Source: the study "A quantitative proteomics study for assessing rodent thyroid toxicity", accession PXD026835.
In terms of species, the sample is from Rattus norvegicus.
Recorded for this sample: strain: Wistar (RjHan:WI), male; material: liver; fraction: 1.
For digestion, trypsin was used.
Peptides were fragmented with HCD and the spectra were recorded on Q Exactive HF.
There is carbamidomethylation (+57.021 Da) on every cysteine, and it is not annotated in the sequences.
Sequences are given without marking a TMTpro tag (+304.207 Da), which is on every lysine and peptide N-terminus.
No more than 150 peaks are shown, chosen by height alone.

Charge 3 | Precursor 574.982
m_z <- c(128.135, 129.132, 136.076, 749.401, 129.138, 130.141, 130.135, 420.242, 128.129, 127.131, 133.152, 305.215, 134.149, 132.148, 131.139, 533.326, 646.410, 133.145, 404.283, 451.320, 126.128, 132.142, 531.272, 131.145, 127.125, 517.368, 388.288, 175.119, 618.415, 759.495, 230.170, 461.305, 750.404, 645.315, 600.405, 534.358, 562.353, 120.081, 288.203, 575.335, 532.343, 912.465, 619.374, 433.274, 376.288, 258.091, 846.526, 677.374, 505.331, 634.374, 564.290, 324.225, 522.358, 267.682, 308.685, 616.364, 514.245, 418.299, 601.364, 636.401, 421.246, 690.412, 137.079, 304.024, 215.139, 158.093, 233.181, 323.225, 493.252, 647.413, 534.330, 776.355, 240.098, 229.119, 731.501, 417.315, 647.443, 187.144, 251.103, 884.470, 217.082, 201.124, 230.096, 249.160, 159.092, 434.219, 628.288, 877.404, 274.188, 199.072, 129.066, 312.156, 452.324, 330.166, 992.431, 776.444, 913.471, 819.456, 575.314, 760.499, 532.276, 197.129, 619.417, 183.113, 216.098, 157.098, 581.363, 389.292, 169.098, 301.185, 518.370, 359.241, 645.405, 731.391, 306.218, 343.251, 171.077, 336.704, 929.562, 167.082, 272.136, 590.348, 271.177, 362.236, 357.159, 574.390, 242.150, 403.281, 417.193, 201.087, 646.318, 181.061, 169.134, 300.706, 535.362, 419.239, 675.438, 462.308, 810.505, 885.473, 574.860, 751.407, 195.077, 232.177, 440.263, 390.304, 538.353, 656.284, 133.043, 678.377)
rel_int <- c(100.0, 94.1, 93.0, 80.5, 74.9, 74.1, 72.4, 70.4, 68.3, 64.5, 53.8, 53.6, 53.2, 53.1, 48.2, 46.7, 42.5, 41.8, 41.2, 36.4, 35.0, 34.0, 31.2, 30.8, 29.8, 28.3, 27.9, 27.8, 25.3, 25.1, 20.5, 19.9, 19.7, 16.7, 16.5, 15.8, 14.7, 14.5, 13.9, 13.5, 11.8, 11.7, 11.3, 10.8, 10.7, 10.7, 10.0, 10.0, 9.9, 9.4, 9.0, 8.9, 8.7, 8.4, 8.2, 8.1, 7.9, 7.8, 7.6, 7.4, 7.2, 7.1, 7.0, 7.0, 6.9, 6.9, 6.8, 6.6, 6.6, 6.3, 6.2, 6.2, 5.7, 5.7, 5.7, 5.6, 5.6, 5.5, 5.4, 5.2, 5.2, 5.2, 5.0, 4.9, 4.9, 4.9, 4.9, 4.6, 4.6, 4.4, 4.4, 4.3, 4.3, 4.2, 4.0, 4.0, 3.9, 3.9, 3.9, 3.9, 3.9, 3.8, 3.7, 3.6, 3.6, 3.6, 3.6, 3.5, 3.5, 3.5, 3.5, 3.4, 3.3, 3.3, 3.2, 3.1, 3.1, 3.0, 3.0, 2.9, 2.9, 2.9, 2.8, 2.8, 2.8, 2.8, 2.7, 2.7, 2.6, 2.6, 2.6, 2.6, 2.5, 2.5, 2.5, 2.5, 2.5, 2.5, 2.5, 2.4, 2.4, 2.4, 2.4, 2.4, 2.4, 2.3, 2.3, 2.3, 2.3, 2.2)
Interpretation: VLTLDTMNPCVR
Est. probability: 0.90
Modifications: only the fixed ones
Formula: C67[13C]7H128N18[15N]2O22S2
Bond coverage: 11 of 11
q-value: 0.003
Organism: Rattus norvegicus
Residues whose order the peaks leave open: none
Peak identities: 126.128 = reporter; 127.125 = reporter; 127.131 = reporter; 128.129 = reporter; 128.135 = reporter; 129.132 = reporter; 129.138 = reporter; 130.135 = reporter; 130.141 = reporter; 131.139 = reporter; 131.145 = reporter; 132.142 = reporter; 132.148 = reporter; 133.043 = imm. C(cam); 133.145 = reporter; 133.152 = reporter; 134.149 = reporter; 158.093 = y1-NH3; 175.119 = y1; 274.188 = y2; 305.215 = whole tag; 306.218 = whole tag iso1; 312.156 = internal TLD-H2O; 330.166 = internal TLD; 357.159 = internal PCV; 376.288 = a1; 404.283 = b1; 417.193 = y3-NH3; 434.219 = y3; 514.245 = y4-NH3; 517.368 = b2; 518.370 = b2 iso1; 531.272 = y4; 532.276 = y4 iso1; 600.405 = b3-H2O; 618.415 = b3; 619.417 = b3 iso1; 628.288 = y5-NH3; 645.315 = y5; 646.318 = y5 iso1; 731.501 = b4; 776.355 = y6; 846.526 = b5; 877.404 = y7; 929.562 = b6-H2O; 992.431 = y8